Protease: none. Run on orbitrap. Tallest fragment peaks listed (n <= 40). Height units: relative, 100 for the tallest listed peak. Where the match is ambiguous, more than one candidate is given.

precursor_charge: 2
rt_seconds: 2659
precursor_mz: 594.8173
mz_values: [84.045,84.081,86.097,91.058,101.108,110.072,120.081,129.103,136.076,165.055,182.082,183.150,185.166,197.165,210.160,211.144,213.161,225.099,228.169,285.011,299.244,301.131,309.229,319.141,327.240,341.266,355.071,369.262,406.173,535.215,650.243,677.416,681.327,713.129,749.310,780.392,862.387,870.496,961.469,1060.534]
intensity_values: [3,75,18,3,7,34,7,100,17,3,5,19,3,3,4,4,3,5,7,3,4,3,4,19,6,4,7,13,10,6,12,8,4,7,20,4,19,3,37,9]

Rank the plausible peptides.
KVVIVDESHY
Probability: 99%
Next best: none found

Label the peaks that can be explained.
y1	182.082
y2	319.141
y3	406.173
y4	535.215
y5	650.243
y6	749.310
y8	961.469
y9	1060.534
b2	228.169
b3	327.240
b8	870.496
y2-H2O	301.131
b2-H2O	210.160
b2-NH3	211.144
b3-H2O	309.229
a1	101.108
a3	299.244
VI-CO internal	185.166
VI internal	213.161
SH internal	225.099
E-H2O immonium	84.045
K-NH3 immonium	84.081
L/I immonium	86.097
H immonium	110.072
Y immonium	136.076

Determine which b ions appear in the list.
b2, b3 and b8.